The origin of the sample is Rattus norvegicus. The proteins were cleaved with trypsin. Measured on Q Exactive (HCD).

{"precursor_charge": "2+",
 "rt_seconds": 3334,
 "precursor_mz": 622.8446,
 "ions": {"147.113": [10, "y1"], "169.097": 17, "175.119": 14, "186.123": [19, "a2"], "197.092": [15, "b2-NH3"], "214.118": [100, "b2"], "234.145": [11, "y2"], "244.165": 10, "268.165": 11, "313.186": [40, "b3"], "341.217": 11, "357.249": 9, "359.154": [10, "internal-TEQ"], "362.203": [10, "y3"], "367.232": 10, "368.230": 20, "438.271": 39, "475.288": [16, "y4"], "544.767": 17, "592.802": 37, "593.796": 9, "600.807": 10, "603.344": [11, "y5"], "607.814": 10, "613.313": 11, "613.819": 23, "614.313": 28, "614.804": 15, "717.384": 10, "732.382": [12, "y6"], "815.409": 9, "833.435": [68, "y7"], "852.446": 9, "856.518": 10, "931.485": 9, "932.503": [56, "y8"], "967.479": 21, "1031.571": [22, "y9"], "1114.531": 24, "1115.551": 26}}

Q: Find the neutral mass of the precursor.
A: (m/z − 1.00728) × 2 = 1243.675 Da.

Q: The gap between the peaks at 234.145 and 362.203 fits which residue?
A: The gap equals 128.058 and corresponds to glutamine (Q), which has a residue mass of 128.059.

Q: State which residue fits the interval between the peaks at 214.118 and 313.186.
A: With a residue mass of 99.068, valine (V) matches the gap of 99.068.

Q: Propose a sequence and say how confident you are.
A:
#1 VNVVTEQLQSK, probability 0.99

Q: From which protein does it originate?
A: Dystonin (Dst, A0A8I5ZQD4), residues 5136 to 5146; it is shared, with other genes numbering 1.

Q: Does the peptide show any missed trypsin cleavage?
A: None present.